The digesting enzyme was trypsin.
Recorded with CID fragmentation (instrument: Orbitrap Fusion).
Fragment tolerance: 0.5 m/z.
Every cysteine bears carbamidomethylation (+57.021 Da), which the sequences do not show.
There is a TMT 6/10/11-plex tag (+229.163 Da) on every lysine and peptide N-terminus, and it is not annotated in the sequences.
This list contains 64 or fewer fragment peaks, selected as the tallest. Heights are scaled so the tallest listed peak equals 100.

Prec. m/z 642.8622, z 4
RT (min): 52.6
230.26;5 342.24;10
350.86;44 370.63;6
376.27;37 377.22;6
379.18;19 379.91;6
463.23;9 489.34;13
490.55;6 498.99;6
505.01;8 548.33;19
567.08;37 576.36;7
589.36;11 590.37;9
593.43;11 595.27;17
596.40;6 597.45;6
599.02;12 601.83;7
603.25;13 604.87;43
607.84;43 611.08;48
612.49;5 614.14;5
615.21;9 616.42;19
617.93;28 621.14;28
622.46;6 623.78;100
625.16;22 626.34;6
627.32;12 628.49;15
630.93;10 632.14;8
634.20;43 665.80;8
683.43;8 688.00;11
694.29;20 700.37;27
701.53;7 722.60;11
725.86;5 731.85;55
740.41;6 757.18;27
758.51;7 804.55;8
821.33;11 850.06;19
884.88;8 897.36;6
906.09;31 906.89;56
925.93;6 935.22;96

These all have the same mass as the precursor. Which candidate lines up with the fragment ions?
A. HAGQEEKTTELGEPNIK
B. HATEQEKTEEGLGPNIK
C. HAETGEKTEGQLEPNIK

Option: B; peptide: HATEQEKTEEGLGPNIK.

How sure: confident
Peak annotations: 350.86 (y4 2+); 376.27 (y1); 377.22 (y1 M+1); 379.18 (y5 2+); 463.23 (b6 2+); 489.34 (y2); 567.08 (b11 3+); 593.43 (y9 2+); 603.25 (y3); 604.87 (b12 3+); 623.78 (b13 3+); 694.29 (b15 3+); 700.37 (y4); 701.53 (y4 M+1); 731.85 (b16 3+); 740.41 (y5-NH3); 757.18 (b9 2+ or y5); 821.33 (b10 2+); 850.06 (b11 2+); 906.89 (b12 2+); 935.22 (b13 2+)